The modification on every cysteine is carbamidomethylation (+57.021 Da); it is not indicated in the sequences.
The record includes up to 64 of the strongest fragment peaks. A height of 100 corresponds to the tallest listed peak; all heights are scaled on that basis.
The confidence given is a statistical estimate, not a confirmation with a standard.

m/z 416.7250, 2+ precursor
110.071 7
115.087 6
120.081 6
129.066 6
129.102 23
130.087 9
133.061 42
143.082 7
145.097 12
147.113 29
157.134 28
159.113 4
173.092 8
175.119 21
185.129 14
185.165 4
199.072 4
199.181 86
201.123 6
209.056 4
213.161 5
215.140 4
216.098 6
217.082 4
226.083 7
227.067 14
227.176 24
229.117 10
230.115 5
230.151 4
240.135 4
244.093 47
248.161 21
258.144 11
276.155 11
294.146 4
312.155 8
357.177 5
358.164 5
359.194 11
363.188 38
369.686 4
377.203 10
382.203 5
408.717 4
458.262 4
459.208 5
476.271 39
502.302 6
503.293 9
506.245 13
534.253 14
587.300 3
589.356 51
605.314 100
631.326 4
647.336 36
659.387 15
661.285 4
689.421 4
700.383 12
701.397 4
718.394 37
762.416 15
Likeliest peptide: DQILSEK
How sure: probable, 85%
PTMs: none | Molecular formula: C35H61N9O14 | Precursor error: +2.0 ppm | Order taken from the database: D1-Q2
Peaks accounted for:
589.356  y5
244.093  b2
476.271  y4
363.188  y3
147.113  y1
129.102  y1-H2O
227.067  b2-NH3
700.383  y6-NH3
276.155  y2
258.144  y2-H2O
130.087  y1-NH3
226.083  b2-H2O
216.098  a2
357.177  b3
458.262  y4-H2O

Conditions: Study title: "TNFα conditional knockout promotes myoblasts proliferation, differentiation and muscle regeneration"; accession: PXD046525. The sample was taken from Mus musculus. Sample details: material: primary myoblasts; genotype: floxed control (Tnf flox); time: 2 days differentiation; extract: cytoplasmic protein fraction. Enzymatic digestion was performed using trypsin. Recorded with HCD fragmentation (instrument: Orbitrap Exploris 480).